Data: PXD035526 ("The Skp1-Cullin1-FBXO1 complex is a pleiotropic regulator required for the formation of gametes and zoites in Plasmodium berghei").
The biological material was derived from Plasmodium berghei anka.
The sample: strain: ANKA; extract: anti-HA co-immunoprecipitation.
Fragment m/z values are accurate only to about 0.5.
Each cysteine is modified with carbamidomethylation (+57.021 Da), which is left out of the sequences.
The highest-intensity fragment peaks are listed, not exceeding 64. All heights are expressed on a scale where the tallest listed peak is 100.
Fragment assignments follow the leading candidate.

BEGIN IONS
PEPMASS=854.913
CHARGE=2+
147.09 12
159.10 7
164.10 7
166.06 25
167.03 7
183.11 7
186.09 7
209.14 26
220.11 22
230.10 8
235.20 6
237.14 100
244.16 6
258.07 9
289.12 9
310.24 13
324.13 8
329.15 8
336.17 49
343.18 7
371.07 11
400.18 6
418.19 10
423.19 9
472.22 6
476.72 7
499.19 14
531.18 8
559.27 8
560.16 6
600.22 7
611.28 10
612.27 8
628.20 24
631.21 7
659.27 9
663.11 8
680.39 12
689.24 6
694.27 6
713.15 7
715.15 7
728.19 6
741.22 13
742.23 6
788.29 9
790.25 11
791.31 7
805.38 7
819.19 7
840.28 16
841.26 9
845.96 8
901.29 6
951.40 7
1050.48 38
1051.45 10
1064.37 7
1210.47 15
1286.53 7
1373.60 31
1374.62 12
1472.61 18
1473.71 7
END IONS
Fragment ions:
y(1): 147.09
y(2): 310.24
y(3): 423.19
y(5): 680.39
y(6): 840.28
y(8): 1050.48
y(9): 1210.47
y(10): 1373.60
y(11): 1472.61
y(12)(2+): 805.38
b(2): 237.14
b(3): 336.17
b(4): 499.19
b(5): 659.27
b(10): 1286.53
b(2)-NH3: 220.11
a(2): 209.14
a(5): 631.21
p-H2O(2+): 845.96
y(6) iso1: 841.26
y(8) iso1: 1051.45
y(10) iso1: 1374.62
y(11) iso1: 1473.71
Sequence: VHVYCPLCQEIYK
Assignment confidence: 0.99
Modifications: only the fixed ones; Formula: C77H117N19O21S2; Matched intensity: 56%; Precursor neutral mass: 1707.811 Da; Residues whose order the peaks leave open: P6-L7, Q9-E10